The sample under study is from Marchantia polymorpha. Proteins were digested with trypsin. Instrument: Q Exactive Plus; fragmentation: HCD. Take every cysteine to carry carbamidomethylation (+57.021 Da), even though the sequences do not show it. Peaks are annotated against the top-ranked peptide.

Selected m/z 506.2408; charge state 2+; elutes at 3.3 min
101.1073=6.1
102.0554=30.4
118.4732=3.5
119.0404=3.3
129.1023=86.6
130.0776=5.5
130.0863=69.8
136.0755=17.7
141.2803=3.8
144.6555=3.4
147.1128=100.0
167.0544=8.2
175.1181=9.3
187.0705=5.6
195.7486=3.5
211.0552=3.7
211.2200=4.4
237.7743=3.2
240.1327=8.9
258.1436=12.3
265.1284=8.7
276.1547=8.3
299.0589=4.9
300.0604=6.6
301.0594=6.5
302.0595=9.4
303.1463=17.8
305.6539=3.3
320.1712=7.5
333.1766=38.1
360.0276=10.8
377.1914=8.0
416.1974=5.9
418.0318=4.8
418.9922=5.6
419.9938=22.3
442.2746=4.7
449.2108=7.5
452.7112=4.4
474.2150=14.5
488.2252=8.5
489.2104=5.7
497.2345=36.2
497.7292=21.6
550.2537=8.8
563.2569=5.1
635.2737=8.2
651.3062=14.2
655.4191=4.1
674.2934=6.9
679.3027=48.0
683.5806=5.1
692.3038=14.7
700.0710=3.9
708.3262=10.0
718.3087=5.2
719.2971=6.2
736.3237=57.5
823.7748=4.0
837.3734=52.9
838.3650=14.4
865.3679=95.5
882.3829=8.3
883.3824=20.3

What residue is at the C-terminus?
K, lysine.

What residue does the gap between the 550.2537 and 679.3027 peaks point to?
The step is 129.0490; glutamate (E) has residue mass 129.0426 and matches it.

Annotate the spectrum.
y1 (147.1128), y2 (276.1547), y3 (333.1766), y6 (692.3038), b2 (320.1712), b3 (449.2108), b4 (550.2537), b5 (679.3027), b6 (736.3237), b7 (865.3679), y1-H2O (129.1023), y1-NH3 (130.0863), y2-H2O (258.1436), y6-H2O (674.2934), y7-NH3²⁺ (416.1974), b2-NH3 (303.1463), b6-H2O (718.3087), b6-NH3 (719.2971), a5 (651.3062), a6 (708.3262), a7 (837.3734), p-H2O²⁺ (497.2345), p-NH3²⁺ (497.7292), int(EG) (187.0705), Imm-K (101.1073), Imm-E (102.0554), Imm-Y (136.0755)

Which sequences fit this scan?
YRETEGEK 99%

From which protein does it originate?
Transcription factor CBF/NF-Y/archaeal histone domain-containing protein (AXG93_725s1000, A0A176WFM7), residues 124 to 131; it is shared, with other genes numbering 1.

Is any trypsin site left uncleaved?
1: after R2.

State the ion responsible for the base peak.
That peak, m/z 147.1128, is y1: the last residue (K), charge 1+.

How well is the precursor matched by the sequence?
Error +0.2 ppm vs. calculated m/z 506.2407.